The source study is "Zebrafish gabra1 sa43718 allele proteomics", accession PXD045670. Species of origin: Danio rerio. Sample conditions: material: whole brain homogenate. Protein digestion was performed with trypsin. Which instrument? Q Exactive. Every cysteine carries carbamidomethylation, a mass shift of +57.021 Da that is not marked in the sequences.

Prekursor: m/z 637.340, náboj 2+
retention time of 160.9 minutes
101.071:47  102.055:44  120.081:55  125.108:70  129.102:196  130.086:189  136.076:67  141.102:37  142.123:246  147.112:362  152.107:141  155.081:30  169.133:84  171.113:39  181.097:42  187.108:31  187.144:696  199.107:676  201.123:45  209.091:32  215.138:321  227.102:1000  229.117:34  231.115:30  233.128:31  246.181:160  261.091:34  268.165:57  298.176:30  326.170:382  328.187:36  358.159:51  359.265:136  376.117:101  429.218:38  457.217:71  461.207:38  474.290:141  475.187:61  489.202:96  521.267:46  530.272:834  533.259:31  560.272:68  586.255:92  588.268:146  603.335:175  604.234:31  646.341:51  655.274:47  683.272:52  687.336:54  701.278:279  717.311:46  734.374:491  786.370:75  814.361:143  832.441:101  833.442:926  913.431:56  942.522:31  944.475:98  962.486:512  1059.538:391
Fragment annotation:
147.112: y1 +K
246.181: y2 +V
359.265: y3 +L
474.290: y4 +D
603.335: y5 +E
734.374: y6 +M
833.442: y7 +V
962.486: y8 +E
1059.538: y9 +P
530.272: y9²⁺
215.138: b2 +LT
129.102: y1-H2O
130.086: y1-NH3
944.475: y8-H2O
521.267: y9-H2O²⁺
187.144: a2
171.113: internal TP-CO
181.097: internal TP-H2O
199.107: internal TP
201.123: internal EV-CO
209.091: internal PE-H2O
227.102: internal PE
229.117: internal EV
231.115: internal VM
261.091: internal ME
326.170: internal PEV
328.187: internal DLV
358.159: internal EDL
376.117: internal MED
475.187: internal VMED
489.202: internal EVME
586.255: internal PEVME
701.278: internal PEVMED
102.055: E immonium
Top hit: LTPEVMEDLVK
Confidence in the match: secure, 99%
Alternative assignments: nothing close
Mods: none
Calculated monoisotopic mass: 1272.6635 Da
Explained intensity: 81%
Backbone bonds with an ion: 9 of 10
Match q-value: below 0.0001
Residues whose order the peaks leave open: L1-T2